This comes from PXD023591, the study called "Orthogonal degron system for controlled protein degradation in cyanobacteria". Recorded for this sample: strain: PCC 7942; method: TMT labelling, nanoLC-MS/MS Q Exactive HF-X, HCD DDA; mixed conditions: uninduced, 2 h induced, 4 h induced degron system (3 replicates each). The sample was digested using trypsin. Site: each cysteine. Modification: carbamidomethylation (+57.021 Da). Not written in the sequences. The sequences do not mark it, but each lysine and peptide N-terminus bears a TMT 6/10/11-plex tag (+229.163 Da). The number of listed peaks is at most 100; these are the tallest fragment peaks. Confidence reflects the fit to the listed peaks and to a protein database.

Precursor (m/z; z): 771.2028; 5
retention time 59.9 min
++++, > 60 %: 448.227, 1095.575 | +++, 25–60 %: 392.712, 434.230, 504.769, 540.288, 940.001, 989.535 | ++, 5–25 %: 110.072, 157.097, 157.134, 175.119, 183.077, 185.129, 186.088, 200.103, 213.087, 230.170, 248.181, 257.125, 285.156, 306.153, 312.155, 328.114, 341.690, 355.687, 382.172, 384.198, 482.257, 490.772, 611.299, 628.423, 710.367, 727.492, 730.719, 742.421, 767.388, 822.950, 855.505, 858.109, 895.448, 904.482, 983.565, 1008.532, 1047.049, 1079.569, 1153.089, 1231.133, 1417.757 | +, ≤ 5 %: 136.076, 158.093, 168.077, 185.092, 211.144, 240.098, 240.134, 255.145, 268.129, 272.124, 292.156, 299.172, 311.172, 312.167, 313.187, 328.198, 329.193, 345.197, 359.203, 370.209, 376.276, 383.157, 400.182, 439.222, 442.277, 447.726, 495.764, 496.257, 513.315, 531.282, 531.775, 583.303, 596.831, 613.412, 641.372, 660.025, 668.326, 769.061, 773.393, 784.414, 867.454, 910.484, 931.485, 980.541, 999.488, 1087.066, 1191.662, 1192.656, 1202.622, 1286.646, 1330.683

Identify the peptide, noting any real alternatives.
DHEVGQLAIAQGVDPDVAYARPEAHQLTQALGPR (99%)

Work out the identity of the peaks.
ion	m/z
y1	175.119
y3	329.193
y4	442.277
y5	513.315
y6	641.372
y7	742.421
y8	855.505
y9	983.565
y11	1191.662
y13	1417.757
y15++	822.950
y16++	904.482
y17++	940.001
y18++	989.535
y18+++	660.025
y19++	1047.049
y20++	1095.575
y20+++	730.719
y21++	1153.089
y21+++	769.061
y22++	1202.622
y23++	1231.133
y25++	1330.683
b1	345.197
b2	482.257
b3	611.299
b3++	306.153
b4	710.367
b4++	355.687
b5	767.388
b5++	384.198
b6	895.448
b6++	448.227
b7	1008.532
b7++	504.769
b8	1079.569
b8++	540.288
b9	1192.656
b9++	596.831
y1-NH3	158.093
y2-NH3	255.145
y3-NH3	312.167
y17-NH3++	931.485
y20-NH3++	1087.066
y24-NH3++	1286.646
b6-H2O++	439.222
b7-H2O++	495.764
b7-NH3++	496.257
b8-H2O++	531.282
b8-NH3++	531.775
a3	583.303
a6	867.454
a7	980.541
internal-VG	157.097
internal-LA-CO	157.134
internal-DP-CO	185.092
internal-LA	185.129
internal-GQ	186.088
internal-AQ	200.103
internal-DP	213.087
internal-AQG	257.125
internal-GVD	272.124
internal-VGQ	285.156
internal-GQL	299.172
internal-VDP	312.155
internal-QLA	313.187
internal-DPD	328.114
internal-GQLA	370.209
internal-QGVD	400.182
imm(H)	110.072
imm(Y)	136.076
whole tag	230.170

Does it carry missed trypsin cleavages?
Missed sites: 0.

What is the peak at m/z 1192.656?
At m/z 1192.656: b9, corresponding to the first 9 residues (DHEVGQLAI), charge 1+.

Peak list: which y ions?
y1, y3, y4, y5, y6, y7, y8, y9, y11, y13, y15, y16, y17, y18, y19, y20, y21, y22, y23 and y25.

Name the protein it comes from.
Protein serine/threonine phosphatase (Synpcc7942_1515, Q31N24), residues 178 to 211 (other genes whose proteins hold it: 1).